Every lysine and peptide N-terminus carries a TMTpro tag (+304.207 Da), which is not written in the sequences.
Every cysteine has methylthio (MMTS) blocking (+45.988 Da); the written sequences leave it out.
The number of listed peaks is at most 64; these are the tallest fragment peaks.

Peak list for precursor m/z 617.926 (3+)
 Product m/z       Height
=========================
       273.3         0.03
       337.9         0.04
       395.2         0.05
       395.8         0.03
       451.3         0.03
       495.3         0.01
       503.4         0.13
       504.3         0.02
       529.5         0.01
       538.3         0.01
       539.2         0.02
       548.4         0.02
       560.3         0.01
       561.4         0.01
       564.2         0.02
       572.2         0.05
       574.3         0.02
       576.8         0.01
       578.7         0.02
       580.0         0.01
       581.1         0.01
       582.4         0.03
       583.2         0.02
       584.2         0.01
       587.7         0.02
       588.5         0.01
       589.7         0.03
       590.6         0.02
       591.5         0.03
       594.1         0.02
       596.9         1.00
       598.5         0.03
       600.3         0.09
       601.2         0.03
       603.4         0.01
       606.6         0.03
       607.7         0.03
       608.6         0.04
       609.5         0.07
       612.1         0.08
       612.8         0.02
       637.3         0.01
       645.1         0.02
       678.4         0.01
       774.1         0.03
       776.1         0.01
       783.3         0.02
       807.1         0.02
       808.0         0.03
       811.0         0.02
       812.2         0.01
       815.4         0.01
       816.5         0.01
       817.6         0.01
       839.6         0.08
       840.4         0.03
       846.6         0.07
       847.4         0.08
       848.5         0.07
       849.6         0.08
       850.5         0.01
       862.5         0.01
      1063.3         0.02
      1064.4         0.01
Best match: CM(+15.99)MDTDDEVRDR (0.90); else CMM(+15.99)DTDDEVRDR (0.10)
The site of the modification is ambiguous.
Theoretical neutral mass: 1850.7592 Da; Intensity explained: 17%; Bonds covered: 4 of 11; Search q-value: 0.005; Protein match: Coatomer subunit gamma-2 (COPG2, Q9UBF2); Species: Homo sapiens; Neutral mass: 1850.756 Da; Order taken from the database: C1-D4, T5-D6, E8-D11
Ion assignments (top candidate): {"y5^2": 337.9, "y6^2": 395.2, "y8^2": 503.4, "b7^2": 589.7, "p-H2O^3": 612.1, "b11^2": 839.6, "b4": 847.4}

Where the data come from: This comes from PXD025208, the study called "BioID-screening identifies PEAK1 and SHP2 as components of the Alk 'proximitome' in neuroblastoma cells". Organism(s): Homo sapiens. The sample: strain: neuroblastoma cell line expressing inducible ALK-BirA*; material: cells; extract: streptavidin pull-down of biotinylated proteins. The sample was digested using trypsin. Note that the data were acquired on Orbitrap Fusion Lumos with CID fragmentation. Fragment masses are of low resolution, good to about 0.5 m/z.